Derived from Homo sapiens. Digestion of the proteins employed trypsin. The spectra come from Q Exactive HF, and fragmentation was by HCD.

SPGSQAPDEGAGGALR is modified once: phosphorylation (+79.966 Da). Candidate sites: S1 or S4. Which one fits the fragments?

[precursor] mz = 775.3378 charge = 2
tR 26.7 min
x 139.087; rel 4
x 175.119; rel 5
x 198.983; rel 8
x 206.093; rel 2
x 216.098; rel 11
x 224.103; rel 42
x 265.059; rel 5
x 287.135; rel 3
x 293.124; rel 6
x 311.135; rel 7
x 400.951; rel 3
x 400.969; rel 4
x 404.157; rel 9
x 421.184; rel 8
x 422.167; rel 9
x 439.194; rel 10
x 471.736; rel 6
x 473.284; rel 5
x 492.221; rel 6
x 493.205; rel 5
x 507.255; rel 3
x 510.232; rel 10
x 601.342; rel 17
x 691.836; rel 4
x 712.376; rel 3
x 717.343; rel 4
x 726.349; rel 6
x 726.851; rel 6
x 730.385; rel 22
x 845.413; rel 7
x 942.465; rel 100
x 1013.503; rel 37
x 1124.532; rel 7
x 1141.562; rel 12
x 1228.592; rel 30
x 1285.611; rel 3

ion(s): b2 at 265.059, y15++ at 691.836 and y13 at 1228.592 | fits: S1 | does not fit: S4. S(ph)PGSQAPDEGAGGALR, with S1 as the site.

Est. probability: 99%
Interpreted peaks: 175.119 -> y1, 473.284 -> y5, 601.342 -> y7, 730.385 -> y8, 845.413 -> y9, 942.465 -> y10, 471.736 -> y10++, 1013.503 -> y11, 507.255 -> y11++, 1141.562 -> y12, 1228.592 -> y13, 1285.611 -> y14, 691.836 -> y15++, 265.059 -> b2, 712.376 -> y8-H2O, 1124.532 -> y12-NH3, 224.103 -> b3-H3PO4, 311.135 -> b4-H3PO4, 439.194 -> b5-H3PO4, 510.232 -> b6-H3PO4, 726.349 -> precursor-H3PO4++, 216.098 -> int(SQ), 287.135 -> int(SQA), 726.851 -> precursor-H3PO4++ isotope